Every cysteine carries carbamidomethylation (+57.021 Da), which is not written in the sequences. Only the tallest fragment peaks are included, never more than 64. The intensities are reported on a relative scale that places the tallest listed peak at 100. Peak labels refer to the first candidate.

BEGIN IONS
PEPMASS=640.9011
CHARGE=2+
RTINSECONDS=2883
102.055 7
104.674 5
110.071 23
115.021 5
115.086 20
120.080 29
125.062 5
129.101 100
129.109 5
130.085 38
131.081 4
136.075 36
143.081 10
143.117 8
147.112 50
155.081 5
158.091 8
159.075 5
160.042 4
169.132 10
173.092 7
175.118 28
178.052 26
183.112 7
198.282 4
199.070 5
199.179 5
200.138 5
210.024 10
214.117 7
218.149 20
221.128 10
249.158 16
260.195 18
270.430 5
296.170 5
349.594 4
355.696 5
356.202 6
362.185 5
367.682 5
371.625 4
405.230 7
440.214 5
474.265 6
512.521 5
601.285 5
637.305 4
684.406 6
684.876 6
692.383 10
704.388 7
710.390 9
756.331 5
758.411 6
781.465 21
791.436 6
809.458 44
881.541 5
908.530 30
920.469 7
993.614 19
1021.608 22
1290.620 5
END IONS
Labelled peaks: y1 +K 147.112; y2 +L 260.195; b4 356.202; b8 710.390; b8^2+ 355.696; b9 +V 809.458; b9^2+ 405.230; b10 +V 908.530; b11 +L 1021.608; y1-H2O 129.101; y1-NH3 130.085; b8-H2O 692.383; a9 781.465; a11 993.614
Hits:
1) AGARPVASVVLLK	99%
Source protein: RNA-binding protein (SCO2137, Q9X7Z6)
Observed mass: 1279.788 Da

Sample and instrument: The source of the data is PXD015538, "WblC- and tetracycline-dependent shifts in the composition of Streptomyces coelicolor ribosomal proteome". Species sampled: Streptomyces coelicolor A3(2). Conditions of this sample: strain: A3(2); material: 70S ribosome fraction; genotype: wblC deletion mutant; treatment: tetracycline; dose: 0.25 µg/ml; time: 2 h. Digestion was done with trypsin. Spectra were recorded on Q Exactive using HCD fragmentation.